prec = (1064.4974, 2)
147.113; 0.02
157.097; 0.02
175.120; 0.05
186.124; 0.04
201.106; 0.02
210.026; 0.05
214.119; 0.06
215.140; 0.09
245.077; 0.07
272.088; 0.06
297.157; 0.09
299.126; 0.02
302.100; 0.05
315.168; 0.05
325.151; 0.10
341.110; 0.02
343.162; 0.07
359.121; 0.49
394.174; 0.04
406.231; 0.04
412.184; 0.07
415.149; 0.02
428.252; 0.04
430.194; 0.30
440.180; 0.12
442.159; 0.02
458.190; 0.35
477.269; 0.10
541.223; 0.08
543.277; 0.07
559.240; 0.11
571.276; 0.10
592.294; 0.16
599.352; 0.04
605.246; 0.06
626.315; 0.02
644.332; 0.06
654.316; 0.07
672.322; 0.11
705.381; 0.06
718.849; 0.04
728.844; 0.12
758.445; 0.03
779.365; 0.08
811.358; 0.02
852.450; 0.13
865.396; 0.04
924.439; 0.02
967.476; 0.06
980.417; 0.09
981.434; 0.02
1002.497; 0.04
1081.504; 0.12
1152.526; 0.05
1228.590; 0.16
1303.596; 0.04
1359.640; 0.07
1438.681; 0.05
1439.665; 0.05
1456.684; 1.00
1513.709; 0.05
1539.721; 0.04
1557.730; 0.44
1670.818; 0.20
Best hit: DEGGVITPMFNDFIDATSAK
Confidence: near certain
Elemental formula: C93H142N22O33S; Calculated mass: 2126.9830 Da; Error: -1.3 ppm; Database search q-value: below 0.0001; Residues whose order the peaks leave open: D1-E2, F10-N11, T17-A19
Fragment ions: y13 = 1456.684, b4 = 359.121, y14 = 1557.730, b5 = 458.190, a5 = 430.194, y15 = 1670.818, y11 = 1228.590, y6 = 592.294, y8 = 852.450, y13^2+ = 728.844, b5-H2O = 440.180, b7 = 672.322, b6 = 571.276, y5 = 477.269, int. IT = 215.140, y14^2+ = 779.365, b7-H2O = 654.316, a6 = 543.277, int. EGGV = 343.162, b2 = 245.077, y12 = 1359.640, int. GGV = 214.119, y7 = 705.381, y9 = 967.476, a7 = 644.332, y13-H2O = 1438.681, y13-NH3 = 1439.665, b3 = 302.100, y14-H2O = 1539.721, y4 = 406.231, y1 = 147.113, int. GV = 157.097, b4-H2O = 341.110

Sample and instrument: Peptides were generated by digestion with trypsin. These spectra were measured on Q Exactive.